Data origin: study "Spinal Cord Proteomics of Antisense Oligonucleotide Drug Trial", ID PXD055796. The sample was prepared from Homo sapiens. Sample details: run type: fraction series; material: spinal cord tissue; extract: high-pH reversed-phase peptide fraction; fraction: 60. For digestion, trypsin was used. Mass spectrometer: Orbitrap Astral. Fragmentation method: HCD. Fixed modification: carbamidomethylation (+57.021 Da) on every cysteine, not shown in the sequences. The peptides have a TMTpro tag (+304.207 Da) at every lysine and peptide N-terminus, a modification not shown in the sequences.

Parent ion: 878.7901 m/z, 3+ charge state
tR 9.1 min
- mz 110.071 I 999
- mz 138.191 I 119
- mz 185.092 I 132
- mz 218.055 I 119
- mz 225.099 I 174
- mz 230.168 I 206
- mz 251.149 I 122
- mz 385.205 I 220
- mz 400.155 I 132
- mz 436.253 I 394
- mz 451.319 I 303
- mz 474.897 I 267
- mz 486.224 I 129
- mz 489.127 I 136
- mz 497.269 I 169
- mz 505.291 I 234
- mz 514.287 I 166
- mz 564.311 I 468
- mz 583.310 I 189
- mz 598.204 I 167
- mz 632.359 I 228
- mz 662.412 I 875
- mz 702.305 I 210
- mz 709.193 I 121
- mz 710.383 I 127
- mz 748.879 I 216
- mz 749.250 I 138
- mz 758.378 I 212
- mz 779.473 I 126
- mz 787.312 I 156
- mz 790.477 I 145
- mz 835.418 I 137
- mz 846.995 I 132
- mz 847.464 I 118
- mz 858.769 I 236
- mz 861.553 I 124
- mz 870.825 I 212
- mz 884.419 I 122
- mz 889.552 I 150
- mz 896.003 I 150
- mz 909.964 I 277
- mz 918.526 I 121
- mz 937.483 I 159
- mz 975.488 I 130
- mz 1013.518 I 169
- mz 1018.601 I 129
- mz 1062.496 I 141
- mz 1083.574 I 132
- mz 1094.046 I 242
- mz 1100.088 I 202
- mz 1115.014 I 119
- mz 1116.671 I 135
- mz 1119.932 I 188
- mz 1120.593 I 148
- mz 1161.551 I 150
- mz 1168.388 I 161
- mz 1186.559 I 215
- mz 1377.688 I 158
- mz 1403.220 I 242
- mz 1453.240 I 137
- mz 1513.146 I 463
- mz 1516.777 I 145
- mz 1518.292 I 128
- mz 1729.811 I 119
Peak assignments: 451.319: y1 | 662.412: y3 | 436.253: b1 | 564.311: b2 | 790.477: b4 | 889.552: b5 | 1018.601: b6 | 1377.688: b9 | 748.879: b10-H2O 2+ | 861.553: a5 | 110.071: H immonium
Sequence: MQLLVEDEDHLETDPNK, 0.99
Modifications: only the fixed ones
Monoisotopic mass: 2633.3504 Da
Error: -0.7 ppm
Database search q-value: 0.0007
Protein match: GTPase-activating protein and VPS9 domain-containing protein 1 (GAPVD1, Q14C86)
Protein positions: 205-221
Species: Homo sapiens
Neutral mass: 2633.348 Da
Peptide ends: one end was not made by the enzyme
Order not fixed by the main ion series: D7-D9, H10-D14, P15-N16